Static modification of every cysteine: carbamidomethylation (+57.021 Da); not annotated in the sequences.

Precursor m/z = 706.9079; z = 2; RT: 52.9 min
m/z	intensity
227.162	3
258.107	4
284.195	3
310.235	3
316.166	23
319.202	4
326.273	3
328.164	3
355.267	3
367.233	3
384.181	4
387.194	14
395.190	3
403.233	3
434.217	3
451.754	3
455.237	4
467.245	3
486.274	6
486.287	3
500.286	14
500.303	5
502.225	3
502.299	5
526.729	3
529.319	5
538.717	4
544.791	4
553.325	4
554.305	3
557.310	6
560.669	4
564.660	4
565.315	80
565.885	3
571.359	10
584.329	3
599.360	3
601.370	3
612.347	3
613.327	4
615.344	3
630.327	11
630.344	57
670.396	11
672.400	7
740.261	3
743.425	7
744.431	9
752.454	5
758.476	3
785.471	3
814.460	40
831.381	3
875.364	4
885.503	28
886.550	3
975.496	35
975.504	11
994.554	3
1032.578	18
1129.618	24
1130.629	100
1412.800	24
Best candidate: LGLPFAAIPVDTAK - confident
Mods: none | Elemental formula: C67H109N15O18 | Theoretical neutral mass: 1411.8075 Da | Mass error: -4.4 ppm | Matched intensity: 49% | Cleavages seen: 8 of 13 | Protein: Glutathione S-transferase (CCNA_03068, A0A0H3CAN7) | Protein's organism: Caulobacter vibrioides | Neutral mass: 1411.801 Da | Order not fixed by the main ion series: L1-L3, P9-V10, T12-K14
Peak annotations:
* 284.195 = b3
* 316.166 = int(PFA)
* 319.202 = y3
* 403.233 = int(FAAI)
* 434.217 = y4
* 500.286 = int(PFAAI)
* 565.315 = y11^2+
* 571.359 = a6
* 599.360 = b6
* 612.347 = y6-H2O
* 613.327 = y6-NH3
* 630.344 = y6
* 670.396 = b7
* 743.425 = y7
* 814.460 = y8
* 885.503 = y9
* 1032.578 = y10
* 1129.618 = y11

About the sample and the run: Material from Caulobacter vibrioides NA1000 was analysed. Experimental condition: strain: NA1000; medium: PYE. Proteolysis was carried out with trypsin. Instrument: timsTOF Pro.